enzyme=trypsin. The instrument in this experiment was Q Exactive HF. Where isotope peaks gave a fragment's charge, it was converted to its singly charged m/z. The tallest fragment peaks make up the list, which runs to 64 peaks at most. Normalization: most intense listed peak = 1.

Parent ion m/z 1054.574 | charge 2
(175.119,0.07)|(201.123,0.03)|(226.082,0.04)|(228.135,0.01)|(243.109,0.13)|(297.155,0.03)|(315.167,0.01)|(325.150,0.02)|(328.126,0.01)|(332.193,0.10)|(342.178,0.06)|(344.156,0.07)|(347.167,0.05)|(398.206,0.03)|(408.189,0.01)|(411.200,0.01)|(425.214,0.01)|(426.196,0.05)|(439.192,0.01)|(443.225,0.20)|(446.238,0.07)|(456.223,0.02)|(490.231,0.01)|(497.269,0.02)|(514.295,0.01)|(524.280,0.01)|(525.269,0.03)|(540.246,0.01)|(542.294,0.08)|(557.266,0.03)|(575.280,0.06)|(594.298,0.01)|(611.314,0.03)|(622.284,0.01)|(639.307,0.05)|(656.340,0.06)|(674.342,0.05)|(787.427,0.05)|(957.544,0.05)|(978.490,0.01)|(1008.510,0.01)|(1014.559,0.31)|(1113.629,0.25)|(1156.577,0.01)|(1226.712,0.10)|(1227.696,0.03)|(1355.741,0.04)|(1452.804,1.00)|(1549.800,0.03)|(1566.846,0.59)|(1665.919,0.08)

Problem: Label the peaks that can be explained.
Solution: {"y1": 175.119, "b2": 201.123, "QV internal": 228.135, "NQ internal": 243.109, "b3-H2O": 297.155, "b3": 315.167, "NQV internal": 342.178, "TNQ internal": 344.156, "y3": 347.167, "b4-H2O": 425.214, "b4-NH3": 426.196, "b4": 443.225, "y4": 446.238, "NQVN internal": 456.223, "b5-H2O": 524.280, "b5-NH3": 525.269, "b5": 542.294, "y5-H2O": 557.266, "y5": 575.280, "b6-NH3": 639.307, "b6": 656.340, "y6": 674.342, "y7": 787.427, "y9": 957.544, "b9-NH3": 978.490, "y10": 1014.559, "y11": 1113.629, "y12": 1226.712, "y13": 1355.741, "y14": 1452.804, "y15": 1566.846, "y16": 1665.919}

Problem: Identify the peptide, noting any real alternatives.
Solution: VTNQVNPEIVGGLIVEVGDR (confident)

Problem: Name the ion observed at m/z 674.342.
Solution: m/z 674.342 represents y6, namely the last 6 residues (VEVGDR), charge 1+.

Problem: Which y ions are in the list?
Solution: y1, y3, y4, y5, y6, y7, y9, y10, y11, y12, y13, y14, y15 and y16.

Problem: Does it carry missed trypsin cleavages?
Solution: There are none.